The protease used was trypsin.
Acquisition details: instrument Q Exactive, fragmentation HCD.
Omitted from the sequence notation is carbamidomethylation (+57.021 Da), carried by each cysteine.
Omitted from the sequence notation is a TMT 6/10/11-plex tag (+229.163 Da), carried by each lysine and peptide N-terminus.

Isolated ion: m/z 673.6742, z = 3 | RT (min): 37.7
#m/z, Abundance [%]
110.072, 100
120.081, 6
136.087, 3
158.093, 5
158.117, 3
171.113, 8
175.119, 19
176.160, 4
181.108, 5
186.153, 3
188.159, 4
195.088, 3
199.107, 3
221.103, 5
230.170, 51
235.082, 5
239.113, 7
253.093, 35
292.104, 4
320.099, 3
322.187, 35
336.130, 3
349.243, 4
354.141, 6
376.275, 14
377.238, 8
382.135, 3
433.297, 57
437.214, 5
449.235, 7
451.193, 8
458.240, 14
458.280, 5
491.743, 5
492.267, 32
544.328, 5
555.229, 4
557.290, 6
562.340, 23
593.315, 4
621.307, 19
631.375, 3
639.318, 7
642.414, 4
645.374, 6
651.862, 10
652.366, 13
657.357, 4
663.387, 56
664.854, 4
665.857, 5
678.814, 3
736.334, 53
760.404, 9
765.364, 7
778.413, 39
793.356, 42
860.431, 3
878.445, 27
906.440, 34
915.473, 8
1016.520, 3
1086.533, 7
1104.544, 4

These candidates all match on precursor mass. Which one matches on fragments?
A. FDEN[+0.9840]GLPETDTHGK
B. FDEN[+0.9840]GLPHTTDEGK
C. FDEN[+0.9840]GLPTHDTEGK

FDEN[+0.9840]GLPTHDTEGK, candidate C.

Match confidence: 99%
Peak assignments: 110.072 H immonium, 433.297 y2, 663.387 y4, 736.334 b4, 230.170 intact tag, 793.356 b5, 778.413 y5, 253.093 internal HD, 906.440 b6, 492.267 b2, 878.445 a6, 562.340 y3, 621.307 b3, 376.275 y1, 458.240 y6++, 760.404 y5-H2O, 377.238 b1, 915.473 y6, 451.193 internal PTHD, 171.113 internal GL, 765.364 a5, 1086.533 b8-H2O, 449.235 y6-H2O++, 239.113 internal TH, 120.081 F immonium, 557.290 y8++, 354.141 internal THD, 645.374 y4-H2O, 544.328 y3-H2O, 221.103 internal TH-H2O, 593.315 a3, 1104.544 b8, 349.243 a1, 199.107 internal PT, 1016.520 y7, 336.130 internal THD-H2O, 678.814 b10++